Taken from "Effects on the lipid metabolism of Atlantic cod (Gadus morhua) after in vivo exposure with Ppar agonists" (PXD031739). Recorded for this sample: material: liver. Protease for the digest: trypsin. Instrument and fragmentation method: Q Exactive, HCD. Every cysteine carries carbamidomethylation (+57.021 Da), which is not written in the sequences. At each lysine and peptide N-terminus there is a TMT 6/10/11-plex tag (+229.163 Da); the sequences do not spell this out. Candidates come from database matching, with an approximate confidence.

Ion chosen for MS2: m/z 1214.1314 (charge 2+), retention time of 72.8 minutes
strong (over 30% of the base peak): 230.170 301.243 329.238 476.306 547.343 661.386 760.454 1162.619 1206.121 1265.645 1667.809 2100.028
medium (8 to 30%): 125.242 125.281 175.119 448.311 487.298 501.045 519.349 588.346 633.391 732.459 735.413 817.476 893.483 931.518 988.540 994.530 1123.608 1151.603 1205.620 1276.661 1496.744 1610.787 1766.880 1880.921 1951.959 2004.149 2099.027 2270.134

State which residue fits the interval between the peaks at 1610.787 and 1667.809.
That is a gap of 57.022, so it matches glycine (G) (residue mass 57.021).

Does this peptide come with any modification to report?
No, nothing to report.

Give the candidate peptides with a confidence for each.
VFANVGNGYNPATGTFTAQIR
Match confidence: firm, 99%

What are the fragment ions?
y1 175.119, y4 487.298, y5 588.346, y6 735.413, y8 893.483, y9 994.530, y11 1162.619, y12 1276.661, y14 1496.744, y15 1610.787, y16 1667.809, y17 1766.880, y18 1880.921, y19 1951.959, y20 2099.027, b1 329.238, b2 476.306, b3 547.343, b4 661.386, b5 760.454, b6 817.476, b7 931.518, b8 988.540, b9 1151.603, b10 1265.645, a1 301.243, a2 448.311, a3 519.349, a4 633.391, a5 732.459, a9 1123.608, p-NH3++ 1205.620, intact tag 230.170, p-NH3++ 13C 1206.121, y20 13C 2100.028

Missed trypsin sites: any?
There are none.

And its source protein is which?
Complement C1q-like protein 2 (LOC115561759, A0A8C5ADC7), residues 126 to 146.

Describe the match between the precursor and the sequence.
Theory gives m/z 1214.1346; the error is then -2.6 ppm.

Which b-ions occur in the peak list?
b1, b2, b3, b4, b5, b6, b7, b8, b9 and b10.